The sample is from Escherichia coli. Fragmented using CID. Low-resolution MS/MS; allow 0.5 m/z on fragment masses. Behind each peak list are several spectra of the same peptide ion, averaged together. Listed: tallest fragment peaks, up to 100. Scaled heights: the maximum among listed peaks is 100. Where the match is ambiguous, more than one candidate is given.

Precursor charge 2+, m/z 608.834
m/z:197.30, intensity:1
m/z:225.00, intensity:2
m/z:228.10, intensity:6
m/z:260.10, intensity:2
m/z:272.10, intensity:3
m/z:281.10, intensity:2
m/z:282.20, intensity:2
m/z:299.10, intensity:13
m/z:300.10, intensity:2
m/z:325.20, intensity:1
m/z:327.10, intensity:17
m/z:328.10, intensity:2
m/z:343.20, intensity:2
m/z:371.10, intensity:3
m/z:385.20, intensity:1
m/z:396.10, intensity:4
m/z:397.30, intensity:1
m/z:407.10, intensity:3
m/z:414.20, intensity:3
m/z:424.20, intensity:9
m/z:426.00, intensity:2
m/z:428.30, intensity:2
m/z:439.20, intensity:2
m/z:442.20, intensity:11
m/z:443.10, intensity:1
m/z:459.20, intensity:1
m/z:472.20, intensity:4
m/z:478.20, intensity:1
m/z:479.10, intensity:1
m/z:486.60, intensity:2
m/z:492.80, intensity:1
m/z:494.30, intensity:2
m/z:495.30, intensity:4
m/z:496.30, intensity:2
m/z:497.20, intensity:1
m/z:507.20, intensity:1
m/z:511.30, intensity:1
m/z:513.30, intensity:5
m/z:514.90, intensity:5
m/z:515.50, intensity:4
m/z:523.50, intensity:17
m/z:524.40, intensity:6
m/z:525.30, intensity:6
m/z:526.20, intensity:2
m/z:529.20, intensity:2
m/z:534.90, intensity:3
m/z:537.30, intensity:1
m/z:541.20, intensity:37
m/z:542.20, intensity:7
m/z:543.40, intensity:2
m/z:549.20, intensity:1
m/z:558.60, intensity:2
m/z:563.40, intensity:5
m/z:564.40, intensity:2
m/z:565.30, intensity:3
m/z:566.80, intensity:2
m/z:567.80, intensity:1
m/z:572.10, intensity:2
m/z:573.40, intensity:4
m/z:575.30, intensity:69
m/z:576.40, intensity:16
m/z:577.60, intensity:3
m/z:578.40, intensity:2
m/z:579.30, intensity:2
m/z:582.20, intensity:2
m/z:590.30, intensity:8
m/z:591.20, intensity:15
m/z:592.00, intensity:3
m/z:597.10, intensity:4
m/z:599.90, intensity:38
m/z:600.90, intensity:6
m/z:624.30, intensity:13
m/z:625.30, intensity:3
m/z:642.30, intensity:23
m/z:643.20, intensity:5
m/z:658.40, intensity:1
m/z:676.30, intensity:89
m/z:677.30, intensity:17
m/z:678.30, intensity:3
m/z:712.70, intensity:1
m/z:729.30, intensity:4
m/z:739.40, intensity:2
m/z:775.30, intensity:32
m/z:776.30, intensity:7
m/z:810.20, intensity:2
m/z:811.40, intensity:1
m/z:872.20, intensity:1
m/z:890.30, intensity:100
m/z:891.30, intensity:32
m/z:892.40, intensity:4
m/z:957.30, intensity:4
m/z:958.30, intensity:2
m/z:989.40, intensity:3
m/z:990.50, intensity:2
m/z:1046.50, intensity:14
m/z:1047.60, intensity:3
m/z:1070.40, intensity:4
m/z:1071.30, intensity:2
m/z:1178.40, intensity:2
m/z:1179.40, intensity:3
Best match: GIGVDVTPAM[Oxidation]LK
How sure: firm
Could also be: none in contention
Modified residues: oxidation on M10; Monoisotopic mass: 1215.6533 Da; Share of listed intensity explained: 75%; Organism: Escherichia coli; Order not shown by the fragments: G1-I2, P8-A9
Peak assignments:
890.30,y8
676.30,y6
575.30,y5
599.90,p-H2O++
541.20,b6
891.30,y8 13C
775.30,y7
642.30,b7
677.30,y6 13C
327.10,b4
576.40,y5 13C
1046.50,y10
624.30,b7-H2O
299.10,a4
442.20,b5
424.20,b5-H2O
776.30,y7 13C
542.20,b6 13C
228.10,b3
643.20,b7 13C
495.30,y9++
1070.40,b11
957.30,b10
407.10,y3
989.40,y9
625.30,b7-H2O 13C
1047.60,y10 13C
414.20,a5
1071.30,b11 13C
990.50,y9 13C
958.30,b10 13C
443.10,b5 13C